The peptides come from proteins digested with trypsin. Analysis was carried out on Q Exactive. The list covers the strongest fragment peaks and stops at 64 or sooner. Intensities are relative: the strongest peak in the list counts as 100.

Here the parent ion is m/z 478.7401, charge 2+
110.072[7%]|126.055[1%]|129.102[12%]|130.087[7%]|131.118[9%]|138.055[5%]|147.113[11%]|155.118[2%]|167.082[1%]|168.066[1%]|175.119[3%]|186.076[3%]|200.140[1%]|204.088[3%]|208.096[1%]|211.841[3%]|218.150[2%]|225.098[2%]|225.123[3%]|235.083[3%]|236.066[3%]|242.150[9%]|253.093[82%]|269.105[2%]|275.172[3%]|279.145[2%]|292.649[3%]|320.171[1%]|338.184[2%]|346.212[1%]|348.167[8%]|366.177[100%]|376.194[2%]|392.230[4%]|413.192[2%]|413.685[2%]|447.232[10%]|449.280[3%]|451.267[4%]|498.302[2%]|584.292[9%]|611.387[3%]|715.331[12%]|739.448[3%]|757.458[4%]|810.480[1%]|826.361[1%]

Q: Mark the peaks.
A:
110.072	H immonium
175.119	y1
225.123	b2-NH3
242.150	b2
292.649	y5²⁺
348.167	b6²⁺
376.194	y3
413.192	y7-H2O²⁺
413.685	y7-NH3²⁺
447.232	y4
584.292	y5
715.331	y6
826.361	y7-NH3

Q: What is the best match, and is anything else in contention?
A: LQMHANSR
Probability correct: 99%
Not ruled out: none close

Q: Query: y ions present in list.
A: y1, y3, y4, y5 and y6.

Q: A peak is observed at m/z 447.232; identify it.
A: The signal at m/z 447.232 is annotated y4: the last 4 residues (ANSR), charge 1+.

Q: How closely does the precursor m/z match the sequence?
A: Compared with the calculated m/z (478.7402), the error amounts to -0.1 ppm.